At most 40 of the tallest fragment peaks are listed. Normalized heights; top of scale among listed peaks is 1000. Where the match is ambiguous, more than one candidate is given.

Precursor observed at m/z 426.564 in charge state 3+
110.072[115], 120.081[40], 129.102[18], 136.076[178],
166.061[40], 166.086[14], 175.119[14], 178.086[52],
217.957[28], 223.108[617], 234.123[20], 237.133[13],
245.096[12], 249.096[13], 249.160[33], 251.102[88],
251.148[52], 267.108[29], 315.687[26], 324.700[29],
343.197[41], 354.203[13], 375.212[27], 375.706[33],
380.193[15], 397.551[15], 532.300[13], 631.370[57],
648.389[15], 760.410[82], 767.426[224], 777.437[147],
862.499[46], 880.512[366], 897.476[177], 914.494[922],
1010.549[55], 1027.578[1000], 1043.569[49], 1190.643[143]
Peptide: SYIHEVARRF (firm)
Chemical formula: C58H88N18O15
Theoretical neutral mass: 1276.6677 Da
Bonds covered: 6 of 9
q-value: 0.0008
From protein: Unconventional myosin-Id (MYO1D, O94832)
Location: 738-747
Organism: Homo sapiens
Observed mass: 1276.670 Da
Residues whose order the peaks leave open: V6-R9
Fragment assignments:
* 166.086 = y1
* 648.389 = y5
* 324.700 = y5++
* 777.437 = y6
* 914.494 = y7
* 1027.578 = y8
* 343.197 = y8+++
* 1190.643 = y9
* 397.551 = y9+++
* 251.102 = b2
* 532.300 = y4-NH3
* 631.370 = y5-NH3
* 760.410 = y6-NH3
* 897.476 = y7-NH3
* 1010.549 = y8-NH3
* 223.108 = a2
* 249.096 = int HE-H2O
* 251.148 = int IH
* 267.108 = int HE
* 380.193 = int IHE
* 110.072 = imm. H
* 120.081 = imm. F
* 136.076 = imm. Y

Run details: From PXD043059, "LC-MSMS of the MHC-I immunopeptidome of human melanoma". The sample comes from Homo sapiens. Sample details: extract: MHC class I immunoprecipitated peptides. The peptides under study were measured in the absence of a protease digestion step. MS instrument: orbitrap.